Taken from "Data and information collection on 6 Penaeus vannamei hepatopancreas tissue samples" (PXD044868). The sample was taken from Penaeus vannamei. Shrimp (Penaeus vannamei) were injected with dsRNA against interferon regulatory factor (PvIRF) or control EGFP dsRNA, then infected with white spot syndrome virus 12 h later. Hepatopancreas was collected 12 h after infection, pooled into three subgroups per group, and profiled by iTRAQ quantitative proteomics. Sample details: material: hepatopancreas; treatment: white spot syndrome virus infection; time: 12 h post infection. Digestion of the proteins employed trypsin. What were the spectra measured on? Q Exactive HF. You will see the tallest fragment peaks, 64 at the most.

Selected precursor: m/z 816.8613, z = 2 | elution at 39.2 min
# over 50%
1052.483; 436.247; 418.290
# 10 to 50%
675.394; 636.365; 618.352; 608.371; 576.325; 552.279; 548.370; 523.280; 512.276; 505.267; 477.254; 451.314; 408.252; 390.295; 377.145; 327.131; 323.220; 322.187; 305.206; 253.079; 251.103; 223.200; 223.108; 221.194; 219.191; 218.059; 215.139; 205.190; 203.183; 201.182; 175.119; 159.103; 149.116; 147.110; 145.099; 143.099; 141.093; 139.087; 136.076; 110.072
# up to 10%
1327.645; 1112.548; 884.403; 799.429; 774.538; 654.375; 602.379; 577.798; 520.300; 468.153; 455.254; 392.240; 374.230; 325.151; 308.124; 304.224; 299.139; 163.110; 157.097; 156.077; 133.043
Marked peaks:
* 133.04 = imm. C(cam)
* 136.08 = imm. Y
* 175.12 = y1
* 223.11 = a2
* 251.10 = b2
* 308.12 = b3
* 322.19 = y2
* 468.15 = b4
* 1052.48 = y9
Top hit: SYGC[+57.0215]IPATSVC[+57.0215]DFR 0.99
PTMs: carbamidomethylation on C4 and carbamidomethylation on C11; Theoretical neutral mass: 1631.7072 Da; Error: +0.5 ppm; Matched intensity: 16%; Bonds covered: 6 of 13; From protein: MAM domain-containing protein (C7M84_015675, A0A423SPZ7); Species: Penaeus vannamei; Observed mass: 1631.708 Da; Stretches of unproven order: S1-Y2, P6-D12